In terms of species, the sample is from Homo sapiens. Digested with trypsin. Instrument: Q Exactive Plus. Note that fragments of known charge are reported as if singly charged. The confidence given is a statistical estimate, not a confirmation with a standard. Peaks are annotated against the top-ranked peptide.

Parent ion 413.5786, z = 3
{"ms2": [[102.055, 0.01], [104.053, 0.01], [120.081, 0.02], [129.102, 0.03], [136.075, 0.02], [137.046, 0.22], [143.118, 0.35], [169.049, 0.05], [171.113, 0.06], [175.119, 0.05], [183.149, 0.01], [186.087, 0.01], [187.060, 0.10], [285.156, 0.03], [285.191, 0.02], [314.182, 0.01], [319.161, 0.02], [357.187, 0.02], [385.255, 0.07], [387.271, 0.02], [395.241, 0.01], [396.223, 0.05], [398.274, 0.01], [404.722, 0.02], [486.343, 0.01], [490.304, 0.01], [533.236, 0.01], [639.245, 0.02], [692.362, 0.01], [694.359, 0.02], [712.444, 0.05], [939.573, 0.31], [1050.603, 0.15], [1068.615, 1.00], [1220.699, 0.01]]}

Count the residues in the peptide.
Length: 11 residues.

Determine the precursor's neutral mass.
1237.714 Da = 3 × (m/z − 1.00728).

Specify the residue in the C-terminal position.
R, that is, arginine.

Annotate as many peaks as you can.
102.06 [Imm-E]; 143.12 [a2+]; 171.11 [b2+]; 175.12 [y1+]; 357.19 [EAR internal]; 387.27 [y3+]; 486.34 [y4+]; 939.57 [y8+]; 1050.60 [y9-H2O+]; 1068.62 [y9+]

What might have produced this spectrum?
GLEARPEVVLR
Conf.: almost certain, 99%
Close rivals: nothing close

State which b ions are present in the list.
b2.

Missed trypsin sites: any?
No, none.

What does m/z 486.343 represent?
The peak at m/z 486.343 is y4+: the last 4 residues (VVLR), charge 1+.